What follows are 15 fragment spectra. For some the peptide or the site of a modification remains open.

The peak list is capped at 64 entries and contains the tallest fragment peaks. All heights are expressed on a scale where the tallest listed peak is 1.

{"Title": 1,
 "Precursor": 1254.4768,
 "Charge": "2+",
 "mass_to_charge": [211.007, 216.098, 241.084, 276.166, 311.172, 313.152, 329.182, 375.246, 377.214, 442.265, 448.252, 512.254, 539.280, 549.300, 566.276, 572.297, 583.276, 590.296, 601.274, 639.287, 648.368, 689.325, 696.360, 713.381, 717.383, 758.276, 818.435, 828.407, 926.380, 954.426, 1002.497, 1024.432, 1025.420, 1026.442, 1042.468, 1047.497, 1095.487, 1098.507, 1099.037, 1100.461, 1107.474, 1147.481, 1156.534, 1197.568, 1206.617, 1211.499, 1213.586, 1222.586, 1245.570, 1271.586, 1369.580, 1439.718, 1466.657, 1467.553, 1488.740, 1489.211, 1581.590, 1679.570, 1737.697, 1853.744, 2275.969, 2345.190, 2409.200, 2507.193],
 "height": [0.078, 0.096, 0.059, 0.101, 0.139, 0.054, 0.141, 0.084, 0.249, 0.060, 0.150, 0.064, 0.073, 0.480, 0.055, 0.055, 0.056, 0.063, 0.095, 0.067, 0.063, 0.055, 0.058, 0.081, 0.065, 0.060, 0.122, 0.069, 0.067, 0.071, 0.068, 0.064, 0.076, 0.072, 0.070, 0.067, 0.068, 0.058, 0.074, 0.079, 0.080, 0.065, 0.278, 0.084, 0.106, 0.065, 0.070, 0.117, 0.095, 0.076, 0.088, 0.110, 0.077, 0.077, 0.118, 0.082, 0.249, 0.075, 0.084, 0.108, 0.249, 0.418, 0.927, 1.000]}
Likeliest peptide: ISQLDGVDDGT[Phospho]ES[Phospho]DTS[Phospho]VTATTR [leaning] or ISQLDGVDDGT[Phospho]ES[Phospho]DT[Phospho]SVTATTR [doubtful]
Localization is not certain.
Peak annotations (best match): 276.166 y2 | 311.172 b3-H2O | 329.182 b3 | 377.214 y3 | 442.265 b4 | 448.252 y4 | 539.280 b5-H2O | 549.300 y5 | 648.368 y6 | 696.360 b7-NH3 | 713.381 b7 | 717.383 y7-H3PO4 | 818.435 y8-H3PO4 | 828.407 b8 | 1100.461 y10-H3PO4 | 1467.553 y13-H3PO4

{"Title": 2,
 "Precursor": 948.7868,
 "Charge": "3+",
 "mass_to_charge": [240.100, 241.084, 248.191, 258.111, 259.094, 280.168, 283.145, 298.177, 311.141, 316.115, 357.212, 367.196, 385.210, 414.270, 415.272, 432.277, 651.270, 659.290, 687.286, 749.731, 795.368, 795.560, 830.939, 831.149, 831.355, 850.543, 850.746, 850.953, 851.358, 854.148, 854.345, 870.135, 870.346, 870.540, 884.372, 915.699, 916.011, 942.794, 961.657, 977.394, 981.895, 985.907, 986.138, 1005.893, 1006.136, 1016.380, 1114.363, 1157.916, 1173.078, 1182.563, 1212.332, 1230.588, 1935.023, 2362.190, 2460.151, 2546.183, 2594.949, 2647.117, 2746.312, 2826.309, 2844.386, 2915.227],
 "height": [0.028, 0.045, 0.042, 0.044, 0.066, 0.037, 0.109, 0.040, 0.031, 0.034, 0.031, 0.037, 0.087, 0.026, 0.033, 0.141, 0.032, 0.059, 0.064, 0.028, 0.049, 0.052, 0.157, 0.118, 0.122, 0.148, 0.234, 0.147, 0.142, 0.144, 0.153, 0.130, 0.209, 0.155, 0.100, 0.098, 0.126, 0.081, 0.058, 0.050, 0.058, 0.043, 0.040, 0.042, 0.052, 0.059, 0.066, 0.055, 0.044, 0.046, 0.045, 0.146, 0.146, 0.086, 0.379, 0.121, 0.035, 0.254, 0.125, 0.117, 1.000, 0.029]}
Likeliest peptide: unidentified

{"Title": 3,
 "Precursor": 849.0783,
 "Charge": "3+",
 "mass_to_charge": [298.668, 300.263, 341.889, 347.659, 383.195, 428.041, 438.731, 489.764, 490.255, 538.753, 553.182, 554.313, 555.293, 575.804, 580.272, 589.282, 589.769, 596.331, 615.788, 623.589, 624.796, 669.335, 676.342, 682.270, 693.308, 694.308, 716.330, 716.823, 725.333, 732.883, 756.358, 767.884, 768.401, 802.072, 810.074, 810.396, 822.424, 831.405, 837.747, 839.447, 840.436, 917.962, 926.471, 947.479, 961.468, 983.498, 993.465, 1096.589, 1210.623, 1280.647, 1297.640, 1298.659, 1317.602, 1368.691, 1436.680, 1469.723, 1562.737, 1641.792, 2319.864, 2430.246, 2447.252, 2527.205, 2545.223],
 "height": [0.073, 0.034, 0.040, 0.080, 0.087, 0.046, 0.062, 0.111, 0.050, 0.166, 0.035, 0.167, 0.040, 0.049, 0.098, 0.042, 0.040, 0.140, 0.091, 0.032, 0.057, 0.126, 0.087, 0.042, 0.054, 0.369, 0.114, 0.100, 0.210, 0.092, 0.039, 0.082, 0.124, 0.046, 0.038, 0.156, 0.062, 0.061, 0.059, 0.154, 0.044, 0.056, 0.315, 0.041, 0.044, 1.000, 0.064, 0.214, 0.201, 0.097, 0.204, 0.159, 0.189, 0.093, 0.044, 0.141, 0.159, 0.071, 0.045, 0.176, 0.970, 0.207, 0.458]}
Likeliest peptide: R[Label:13C(6)]R[Label:13C(6)]SS[Phospho]DPLGDTASNLGSAVDELMR[Label:13C(6)] [tentative] or R[Label:13C(6)]R[Label:13C(6)]S[Phospho]SDPLGDTASNLGSAVDELMR[Label:13C(6)] [tentative]
Localization is not certain.
Peak annotations (best match): 298.668 b5-H3PO4++ | 347.659 b5++ | 383.195 DPLG internal | 489.764 b9-H3PO4++ | 538.753 b9++ | 554.313 y4 | 575.804 b11-H3PO4++ | 580.272 b10-H2O++ | 589.282 b10++ | 596.331 b5-H3PO4 | 615.788 b11-H2O++ | 624.796 b11++ | 669.335 y5 | 676.342 b13-H3PO4++ | 694.308 b5 | 716.330 b13-H2O++ | 716.823 b13-NH3++ | 725.333 b13++ | 732.883 b14-H3PO4++ | 768.401 y6 | 810.396 b15++ | 822.424 y7-NH3 | 839.447 y7 | 840.436 b17-H3PO4++ | 917.962 y18-NH3++ | 926.471 y8 | 947.479 b19-H3PO4++ | 961.468 b8 | 983.498 y9 | 1096.589 y10 | 1210.623 y11 | 1280.647 y12-NH3 | 1297.640 y12 | 1317.602 b12-H2O | 1368.691 y13 | 1469.723 y14 | 1562.737 b14 | 1641.792 y16 | 2545.223 precursor

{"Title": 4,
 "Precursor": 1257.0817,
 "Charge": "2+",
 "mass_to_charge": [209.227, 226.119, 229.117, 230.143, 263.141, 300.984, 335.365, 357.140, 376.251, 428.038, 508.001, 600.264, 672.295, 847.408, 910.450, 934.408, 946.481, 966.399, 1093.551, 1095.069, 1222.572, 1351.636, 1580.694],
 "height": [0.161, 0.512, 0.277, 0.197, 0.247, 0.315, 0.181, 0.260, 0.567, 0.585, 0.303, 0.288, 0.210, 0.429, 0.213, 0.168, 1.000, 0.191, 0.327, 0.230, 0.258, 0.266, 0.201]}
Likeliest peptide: DK[Label:2H(4)]PSGDTAAVFEEGGDVDDLLDMI [fairly confident]
Calculated mass: 2512.1465 Da | Share of listed intensity explained: 43%
Peak annotations: 230.143 b2-H2O | 263.141 y2 | 357.140 PSGD internal | 847.408 b9 | 946.481 b10 | 1093.551 b11 | 1222.572 b12 | 1351.636 b13 | 1580.694 b16

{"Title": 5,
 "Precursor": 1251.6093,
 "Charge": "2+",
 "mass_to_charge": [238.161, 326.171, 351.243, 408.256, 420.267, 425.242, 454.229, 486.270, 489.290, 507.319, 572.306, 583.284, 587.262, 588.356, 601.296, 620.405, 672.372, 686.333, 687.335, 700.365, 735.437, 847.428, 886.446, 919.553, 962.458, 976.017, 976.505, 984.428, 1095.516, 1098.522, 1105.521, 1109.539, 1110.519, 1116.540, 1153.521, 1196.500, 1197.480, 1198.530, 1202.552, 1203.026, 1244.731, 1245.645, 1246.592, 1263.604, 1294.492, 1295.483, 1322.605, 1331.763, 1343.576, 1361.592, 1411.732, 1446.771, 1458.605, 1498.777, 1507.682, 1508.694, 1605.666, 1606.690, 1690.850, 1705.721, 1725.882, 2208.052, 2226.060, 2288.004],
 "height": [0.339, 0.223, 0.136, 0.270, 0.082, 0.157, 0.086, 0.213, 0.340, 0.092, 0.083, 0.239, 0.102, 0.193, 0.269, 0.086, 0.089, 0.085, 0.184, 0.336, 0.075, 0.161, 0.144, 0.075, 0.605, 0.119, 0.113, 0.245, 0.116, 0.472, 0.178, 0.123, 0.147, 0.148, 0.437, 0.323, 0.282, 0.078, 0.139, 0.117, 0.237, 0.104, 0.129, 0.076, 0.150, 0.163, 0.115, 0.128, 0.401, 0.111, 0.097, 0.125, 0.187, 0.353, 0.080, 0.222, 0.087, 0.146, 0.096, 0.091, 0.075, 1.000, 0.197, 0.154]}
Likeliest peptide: VLS[Phospho]GDPQNLSDVDAFNLLLEMK[Label:2H(4)] [tentative]
Peak annotations: 454.229 b5-H3PO4 | 976.017 y17++ | 1322.605 b13-H3PO4 | 1411.732 y12 | 1498.777 y13 | 1725.882 y15

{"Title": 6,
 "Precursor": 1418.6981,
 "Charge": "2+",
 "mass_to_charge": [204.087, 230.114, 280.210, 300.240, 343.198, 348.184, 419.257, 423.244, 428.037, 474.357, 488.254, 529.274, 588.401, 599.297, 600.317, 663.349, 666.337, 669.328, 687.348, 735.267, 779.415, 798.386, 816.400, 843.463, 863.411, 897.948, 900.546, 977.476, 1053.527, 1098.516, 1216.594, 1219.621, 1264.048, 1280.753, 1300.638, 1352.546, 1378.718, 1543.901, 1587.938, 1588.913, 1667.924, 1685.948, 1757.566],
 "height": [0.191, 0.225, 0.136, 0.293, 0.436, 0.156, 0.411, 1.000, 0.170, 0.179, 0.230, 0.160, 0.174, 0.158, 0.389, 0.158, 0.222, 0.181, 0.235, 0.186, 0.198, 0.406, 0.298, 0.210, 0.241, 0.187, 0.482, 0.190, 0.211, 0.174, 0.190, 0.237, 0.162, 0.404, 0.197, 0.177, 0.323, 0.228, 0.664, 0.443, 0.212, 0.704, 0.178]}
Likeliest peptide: TQLWASEPGT[Phospho]PPLPTS[Phospho]LPSQNPILK[Label:2H(4)] [tentative] or TQLWASEPGT[Phospho]PPLPT[Phospho]SLPSQNPILK[Label:2H(4)] [doubtful]
Localization is not certain.
Peak annotations (best match): 230.114 b2 | 343.198 b3 | 474.357 y4 | 529.274 b4 | 588.401 y5 | 600.317 b5 | 669.328 b6-H2O | 687.348 b6 | 798.386 b7-H2O | 816.400 b7 | 843.463 y15++ | 900.546 y8 | 1280.753 y12-H3PO4 | 1378.718 y12 | 1587.938 y15-H3PO4 | 1667.924 y15-H2O | 1685.948 y15

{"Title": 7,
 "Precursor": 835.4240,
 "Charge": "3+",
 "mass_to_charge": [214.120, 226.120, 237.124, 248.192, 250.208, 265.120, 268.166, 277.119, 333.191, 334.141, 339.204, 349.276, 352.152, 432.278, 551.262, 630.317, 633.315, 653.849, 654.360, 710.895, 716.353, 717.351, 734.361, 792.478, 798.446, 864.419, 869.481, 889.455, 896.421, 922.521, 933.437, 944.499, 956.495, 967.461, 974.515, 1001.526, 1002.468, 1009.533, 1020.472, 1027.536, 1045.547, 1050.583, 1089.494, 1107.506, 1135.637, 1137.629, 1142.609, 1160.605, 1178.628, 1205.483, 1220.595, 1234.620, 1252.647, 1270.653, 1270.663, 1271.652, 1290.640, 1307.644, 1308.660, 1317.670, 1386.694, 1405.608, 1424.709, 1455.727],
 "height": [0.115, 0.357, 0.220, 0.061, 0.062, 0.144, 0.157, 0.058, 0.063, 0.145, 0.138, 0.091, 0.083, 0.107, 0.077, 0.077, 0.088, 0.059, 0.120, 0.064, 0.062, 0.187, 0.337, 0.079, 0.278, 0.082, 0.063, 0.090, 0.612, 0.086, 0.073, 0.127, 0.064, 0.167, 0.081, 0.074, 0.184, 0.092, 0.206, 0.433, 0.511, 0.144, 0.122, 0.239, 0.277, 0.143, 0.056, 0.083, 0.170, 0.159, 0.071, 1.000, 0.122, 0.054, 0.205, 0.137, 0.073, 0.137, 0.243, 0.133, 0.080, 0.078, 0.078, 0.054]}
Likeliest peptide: APQAGAHTPLTPQPGLAPQQQS[Phospho]PK[Label:2H(4)] [fairly confident]
Calculated mass: 2503.2522 Da | Share of listed intensity explained: 46%
Peak annotations: 226.120 PQ internal | 248.192 y2 | 268.166 PGL internal | 339.204 PGLA internal | 633.315 b7 | 716.353 b8-H2O | 734.361 b8 | 798.446 y7-H3PO4 | 869.481 y8-H3PO4 | 896.421 y7 | 944.499 b10 | 967.461 y8 | 1027.536 b11-H2O | 1045.547 b11 | 1142.609 b12 | 1234.620 y11 | 1252.647 b13-H2O | 1270.653 b13

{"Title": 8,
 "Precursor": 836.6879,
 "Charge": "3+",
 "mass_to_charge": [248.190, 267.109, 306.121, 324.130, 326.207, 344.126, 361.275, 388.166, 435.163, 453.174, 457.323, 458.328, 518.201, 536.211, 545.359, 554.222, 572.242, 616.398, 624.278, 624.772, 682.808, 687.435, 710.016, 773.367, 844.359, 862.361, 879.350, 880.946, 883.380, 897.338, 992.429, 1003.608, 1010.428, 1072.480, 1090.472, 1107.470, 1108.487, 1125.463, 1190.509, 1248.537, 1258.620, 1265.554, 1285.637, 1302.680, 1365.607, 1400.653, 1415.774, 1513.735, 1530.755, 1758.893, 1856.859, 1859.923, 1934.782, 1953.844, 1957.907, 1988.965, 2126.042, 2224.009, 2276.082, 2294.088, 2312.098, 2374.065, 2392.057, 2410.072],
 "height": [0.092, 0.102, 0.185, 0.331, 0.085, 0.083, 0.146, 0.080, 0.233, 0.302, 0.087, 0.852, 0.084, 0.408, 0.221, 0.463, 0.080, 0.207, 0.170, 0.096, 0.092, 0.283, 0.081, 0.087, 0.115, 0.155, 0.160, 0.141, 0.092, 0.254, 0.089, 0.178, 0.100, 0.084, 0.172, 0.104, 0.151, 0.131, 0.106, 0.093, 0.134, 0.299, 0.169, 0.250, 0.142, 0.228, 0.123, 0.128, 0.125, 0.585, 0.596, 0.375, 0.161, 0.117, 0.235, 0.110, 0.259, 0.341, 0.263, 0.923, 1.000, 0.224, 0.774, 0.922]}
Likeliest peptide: EGHETPMDIDS[Phospho]DDS[Phospho]K[Label:2H(4)]AASPPLK[Label:2H(4)] [confident]
Calculated mass: 2507.0416 Da | Share of listed intensity explained: 41%
Peak annotations: 267.109 HE internal | 306.121 b3-H2O | 324.130 b3 | 344.126 PMD internal | 361.275 y3 | 435.163 b4-H2O | 453.174 b4 | 458.328 y4 | 536.211 b5-H2O | 545.359 y5 | 554.222 b5 | 572.242 PMDID internal | 616.398 y6 | 687.435 y7 | 897.338 b8 | 1003.608 y10-H3PO4 | 1010.428 b9 | 1125.463 b10 | 1285.637 y12-H3PO4 | 1365.607 y12-H2O | 1400.653 y13-H3PO4 | 1513.735 y14-H3PO4 | 1856.859 y17-H3PO4 | 1957.907 y18-H3PO4 | 2224.009 y20-H3PO4

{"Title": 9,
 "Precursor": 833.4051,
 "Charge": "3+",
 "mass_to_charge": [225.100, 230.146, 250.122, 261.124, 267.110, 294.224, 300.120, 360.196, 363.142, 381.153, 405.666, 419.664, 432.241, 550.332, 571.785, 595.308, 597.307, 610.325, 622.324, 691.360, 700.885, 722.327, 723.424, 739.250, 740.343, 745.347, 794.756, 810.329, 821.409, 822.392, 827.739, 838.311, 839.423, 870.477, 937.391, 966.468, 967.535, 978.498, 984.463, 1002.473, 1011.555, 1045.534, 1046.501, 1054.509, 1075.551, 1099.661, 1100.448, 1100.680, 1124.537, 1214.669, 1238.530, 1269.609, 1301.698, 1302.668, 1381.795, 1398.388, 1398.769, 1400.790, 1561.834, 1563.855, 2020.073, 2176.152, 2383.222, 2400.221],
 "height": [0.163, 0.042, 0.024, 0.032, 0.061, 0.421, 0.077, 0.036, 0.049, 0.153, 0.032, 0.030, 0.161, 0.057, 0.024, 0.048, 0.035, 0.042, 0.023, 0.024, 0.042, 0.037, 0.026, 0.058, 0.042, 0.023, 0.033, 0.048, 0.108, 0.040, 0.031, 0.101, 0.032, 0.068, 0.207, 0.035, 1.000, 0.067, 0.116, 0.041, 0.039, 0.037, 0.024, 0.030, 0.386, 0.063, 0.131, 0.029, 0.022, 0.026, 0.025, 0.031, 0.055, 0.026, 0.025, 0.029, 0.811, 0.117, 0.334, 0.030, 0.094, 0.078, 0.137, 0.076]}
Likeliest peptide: HSSS[Phospho]PYVVYPSDK[Label:2H(4)]PFLNSDLR[Label:13C(6)] [leaning] or HSS[Phospho]SPYVVYPSDK[Label:2H(4)]PFLNSDLR[Label:13C(6)] [doubtful]
Localization is not certain.
Peak annotations (best match): 225.100 b2 | 261.124 PY internal | 294.224 y2 | 300.120 PSD internal | 360.196 PYV internal | 381.153 b4-H3PO4 | 419.664 b7++ | 432.241 PSDK[Label:2H(4)] internal | 550.332 y9++ | 610.325 y5 | 622.324 PYVVY internal | 739.250 b6 | 740.343 b7-H3PO4 | 827.739 precursor-NH3+++ | 838.311 b7 | 839.423 b15-H3PO4++ | 870.477 y7 | 937.391 b8 | 967.535 y8 | 1002.473 b9-H3PO4 | 1099.661 y9 | 1100.448 b9 | 1214.669 y10 | 1301.698 y11 | 1398.769 y12 | 1561.834 y13 | 2020.073 y17 | 2176.152 y19-H3PO4

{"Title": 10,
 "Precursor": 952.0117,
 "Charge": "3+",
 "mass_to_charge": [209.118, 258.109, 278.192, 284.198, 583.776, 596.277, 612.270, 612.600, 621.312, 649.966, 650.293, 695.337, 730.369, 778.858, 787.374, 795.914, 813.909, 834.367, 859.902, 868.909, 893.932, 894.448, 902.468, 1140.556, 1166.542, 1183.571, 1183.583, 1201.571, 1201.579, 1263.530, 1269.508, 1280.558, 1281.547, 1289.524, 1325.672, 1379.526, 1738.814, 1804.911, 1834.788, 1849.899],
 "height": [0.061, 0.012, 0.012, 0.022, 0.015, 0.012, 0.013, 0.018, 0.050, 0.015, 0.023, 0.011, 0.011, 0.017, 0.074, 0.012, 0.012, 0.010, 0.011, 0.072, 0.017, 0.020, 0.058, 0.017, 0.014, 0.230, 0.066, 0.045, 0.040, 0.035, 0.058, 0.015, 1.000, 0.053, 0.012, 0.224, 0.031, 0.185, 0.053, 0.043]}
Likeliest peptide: QEGDDQPS[Phospho]ETDHLS[Phospho]M[Oxidation]EEEDPMPR[Label:13C(6)] [doubtful] or QEGDDQPSET[Phospho]DHLS[Phospho]M[Oxidation]EEEDPMPR[Label:13C(6)] [doubtful] or QEGDDQPS[Phospho]ET[Phospho]DHLSM[Oxidation]EEEDPMPR[Label:13C(6)] [doubtful]
Localization is not certain.
Peak annotations (best match): 258.109 b2 | 278.192 y2 | 621.312 y5

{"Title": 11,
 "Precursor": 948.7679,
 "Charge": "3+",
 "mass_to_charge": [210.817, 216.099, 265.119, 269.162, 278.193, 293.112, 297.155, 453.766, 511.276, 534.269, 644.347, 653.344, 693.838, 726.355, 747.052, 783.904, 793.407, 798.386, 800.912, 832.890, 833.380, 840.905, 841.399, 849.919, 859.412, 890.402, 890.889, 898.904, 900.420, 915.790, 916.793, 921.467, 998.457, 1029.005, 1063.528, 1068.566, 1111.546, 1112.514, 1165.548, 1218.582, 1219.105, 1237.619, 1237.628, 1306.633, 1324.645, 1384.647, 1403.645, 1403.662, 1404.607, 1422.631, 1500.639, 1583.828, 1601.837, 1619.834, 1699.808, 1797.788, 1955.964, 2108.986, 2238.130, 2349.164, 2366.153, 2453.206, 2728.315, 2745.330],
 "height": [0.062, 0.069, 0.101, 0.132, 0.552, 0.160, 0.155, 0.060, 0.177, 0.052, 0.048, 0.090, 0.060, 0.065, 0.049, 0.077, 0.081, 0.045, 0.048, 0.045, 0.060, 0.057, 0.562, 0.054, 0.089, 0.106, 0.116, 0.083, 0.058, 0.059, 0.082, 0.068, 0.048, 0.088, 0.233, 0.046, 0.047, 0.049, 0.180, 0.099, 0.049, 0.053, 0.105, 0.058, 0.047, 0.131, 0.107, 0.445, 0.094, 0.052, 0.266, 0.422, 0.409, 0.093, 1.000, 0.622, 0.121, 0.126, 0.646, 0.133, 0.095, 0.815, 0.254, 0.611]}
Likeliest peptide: YESQLS[Phospho]TNEEK[Label:2H(4)]VDTDDR[Label:13C(6)]TEGYLR[Label:13C(6)] [fairly confident]
Calculated mass: 2843.2839 Da | Share of listed intensity explained: 15%
Peak annotations: 265.119 a2 | 293.112 b2 | 453.766 y7++ | 511.276 y8++ | 726.355 y12++ | 783.904 y13-NH3++ | 921.467 y15++ | 1029.005 y17++ | 1063.528 y18-H3PO4++ | 1112.514 y18++ | 1237.619 y10 | 1583.828 y13 | 1955.964 y16

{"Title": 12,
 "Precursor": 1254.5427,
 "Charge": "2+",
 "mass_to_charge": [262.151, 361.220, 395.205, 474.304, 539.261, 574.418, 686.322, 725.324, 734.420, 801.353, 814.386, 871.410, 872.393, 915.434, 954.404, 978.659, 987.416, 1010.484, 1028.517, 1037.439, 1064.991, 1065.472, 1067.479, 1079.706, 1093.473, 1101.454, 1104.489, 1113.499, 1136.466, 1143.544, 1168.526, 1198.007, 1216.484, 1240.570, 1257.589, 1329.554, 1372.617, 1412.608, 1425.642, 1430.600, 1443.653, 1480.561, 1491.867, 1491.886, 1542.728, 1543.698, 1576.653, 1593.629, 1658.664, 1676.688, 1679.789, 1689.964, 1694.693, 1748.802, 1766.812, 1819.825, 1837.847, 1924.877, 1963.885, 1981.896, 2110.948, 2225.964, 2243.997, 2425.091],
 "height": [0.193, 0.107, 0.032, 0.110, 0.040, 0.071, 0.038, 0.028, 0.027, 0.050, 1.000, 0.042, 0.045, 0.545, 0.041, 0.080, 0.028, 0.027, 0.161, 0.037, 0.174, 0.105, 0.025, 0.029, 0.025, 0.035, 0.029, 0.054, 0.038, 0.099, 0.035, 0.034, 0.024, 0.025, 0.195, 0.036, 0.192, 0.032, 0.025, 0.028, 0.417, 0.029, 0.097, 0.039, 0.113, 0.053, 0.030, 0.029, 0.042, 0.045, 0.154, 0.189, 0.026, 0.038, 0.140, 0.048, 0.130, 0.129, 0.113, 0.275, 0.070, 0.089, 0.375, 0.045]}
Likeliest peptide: S[Phospho]ISESSASSAK[Label:2H(4)]EDEK[Label:2H(4)]ESSDEADK[Label:2H(4)] [tentative]
Peak annotations: 915.434 b18-H3PO4++ | 1101.454 b11-H2O | 1679.789 y15 | 1748.802 y16-H2O | 1766.812 y16 | 1819.825 y17-H2O | 1837.847 y17 | 1924.877 y18

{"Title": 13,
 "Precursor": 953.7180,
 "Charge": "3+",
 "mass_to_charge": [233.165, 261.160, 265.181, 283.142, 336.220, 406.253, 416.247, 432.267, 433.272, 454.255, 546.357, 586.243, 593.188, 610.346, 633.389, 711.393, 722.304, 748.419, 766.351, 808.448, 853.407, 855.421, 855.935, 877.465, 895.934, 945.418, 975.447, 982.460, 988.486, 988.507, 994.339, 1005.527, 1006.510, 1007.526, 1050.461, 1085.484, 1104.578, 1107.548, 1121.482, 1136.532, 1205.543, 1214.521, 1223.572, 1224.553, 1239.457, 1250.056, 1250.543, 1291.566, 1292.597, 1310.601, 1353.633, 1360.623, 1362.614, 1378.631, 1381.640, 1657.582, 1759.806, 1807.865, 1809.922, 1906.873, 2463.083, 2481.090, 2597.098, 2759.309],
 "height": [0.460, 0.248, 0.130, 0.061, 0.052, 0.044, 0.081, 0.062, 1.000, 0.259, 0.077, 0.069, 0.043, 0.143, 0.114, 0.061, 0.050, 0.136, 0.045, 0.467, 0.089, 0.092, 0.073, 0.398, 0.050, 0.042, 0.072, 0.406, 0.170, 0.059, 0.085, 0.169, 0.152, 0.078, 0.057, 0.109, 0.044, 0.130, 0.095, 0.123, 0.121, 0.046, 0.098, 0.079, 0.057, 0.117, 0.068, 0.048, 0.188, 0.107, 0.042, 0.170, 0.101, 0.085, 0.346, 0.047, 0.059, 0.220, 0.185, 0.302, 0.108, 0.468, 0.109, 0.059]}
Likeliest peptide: M[Oxidation]GSDGESDQASGTSSDEVQS[Phospho]PTGVC[Carbamidomethyl]LR[Label:13C(6)] [fairly confident]
Calculated mass: 2858.1315 Da | Share of listed intensity explained: 20%
Peak annotations: 454.255 y3 | 593.188 b6 | 610.346 y5 | 711.393 y6 | 808.448 y7 | 877.465 y8-H3PO4 | 975.447 y8 | 994.339 b10 | 1005.527 y9-H3PO4 | 1085.484 y9-H2O | 1239.457 b13 | 1657.582 b17

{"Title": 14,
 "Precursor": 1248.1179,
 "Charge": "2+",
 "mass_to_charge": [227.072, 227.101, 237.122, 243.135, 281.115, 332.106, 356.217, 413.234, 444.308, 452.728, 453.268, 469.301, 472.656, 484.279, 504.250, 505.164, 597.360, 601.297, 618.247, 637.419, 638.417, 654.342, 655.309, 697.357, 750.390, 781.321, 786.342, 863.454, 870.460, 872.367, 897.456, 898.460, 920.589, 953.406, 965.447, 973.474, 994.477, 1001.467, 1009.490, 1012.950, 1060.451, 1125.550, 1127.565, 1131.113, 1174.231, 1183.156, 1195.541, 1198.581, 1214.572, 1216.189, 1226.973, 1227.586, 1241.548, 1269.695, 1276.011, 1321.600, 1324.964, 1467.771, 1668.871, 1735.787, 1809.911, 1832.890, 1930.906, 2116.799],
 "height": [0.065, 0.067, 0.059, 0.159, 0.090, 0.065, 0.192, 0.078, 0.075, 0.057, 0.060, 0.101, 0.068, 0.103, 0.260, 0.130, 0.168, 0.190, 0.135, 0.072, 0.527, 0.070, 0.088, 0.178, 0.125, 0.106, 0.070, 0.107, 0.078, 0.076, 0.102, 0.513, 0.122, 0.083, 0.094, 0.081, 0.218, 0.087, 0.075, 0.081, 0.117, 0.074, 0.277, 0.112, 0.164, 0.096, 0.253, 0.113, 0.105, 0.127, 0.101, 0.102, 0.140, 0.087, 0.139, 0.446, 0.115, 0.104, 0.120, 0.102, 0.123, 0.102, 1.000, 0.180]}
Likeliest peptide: ELLPNK[Label:2H(4)]ET[Phospho]GELITFYYYWK[Label:2H(4)] [doubtful]
Peak annotations: 243.135 b2 | 356.217 b3 | 453.268 b4 | 973.474 y6 | 1009.490 b8 | 1195.541 b10 | 1832.890 b15

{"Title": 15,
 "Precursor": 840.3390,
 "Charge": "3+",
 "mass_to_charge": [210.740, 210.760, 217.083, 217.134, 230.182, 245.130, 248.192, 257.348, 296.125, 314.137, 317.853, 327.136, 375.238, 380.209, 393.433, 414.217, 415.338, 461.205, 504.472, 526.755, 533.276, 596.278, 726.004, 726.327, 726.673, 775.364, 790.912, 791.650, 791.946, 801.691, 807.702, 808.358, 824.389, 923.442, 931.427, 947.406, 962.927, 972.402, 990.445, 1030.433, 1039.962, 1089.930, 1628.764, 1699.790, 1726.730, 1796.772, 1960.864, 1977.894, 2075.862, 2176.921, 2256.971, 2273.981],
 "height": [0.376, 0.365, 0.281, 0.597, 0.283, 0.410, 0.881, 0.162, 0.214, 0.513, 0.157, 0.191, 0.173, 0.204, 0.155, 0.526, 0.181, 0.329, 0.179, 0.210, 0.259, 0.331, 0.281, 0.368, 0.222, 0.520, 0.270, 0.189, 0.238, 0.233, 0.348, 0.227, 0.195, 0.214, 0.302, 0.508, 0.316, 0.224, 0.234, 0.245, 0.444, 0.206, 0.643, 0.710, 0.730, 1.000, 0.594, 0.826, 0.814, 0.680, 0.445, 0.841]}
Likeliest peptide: FPTDYASTSEDEFGS[Phospho]NR[Label:13C(6)]NS[Phospho]PK[Label:2H(4)] [leaning]
Peak annotations: 217.134 a2 | 230.182 y2-H2O | 245.130 b2 | 248.192 y2 | 296.125 PTD-H2O internal | 314.137 PTD internal | 461.205 b4 | 726.327 y12-H3PO4++ | 931.427 y8-H3PO4 | 972.402 y7 | 1726.730 y15-H3PO4 | 1960.864 y17-H3PO4 | 2075.862 y18-H3PO4 | 2176.921 y19-H3PO4 | 2273.981 y20-H3PO4

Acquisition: Sample species: Homo sapiens. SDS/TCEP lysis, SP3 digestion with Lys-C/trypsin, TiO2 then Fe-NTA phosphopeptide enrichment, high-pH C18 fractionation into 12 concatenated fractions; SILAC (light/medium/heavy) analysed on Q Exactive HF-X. The proteins underwent trypsin digestion. Instrument used: Q Exactive HF-X. Where isotope peaks gave a fragment's charge, it was converted to its singly charged m/z.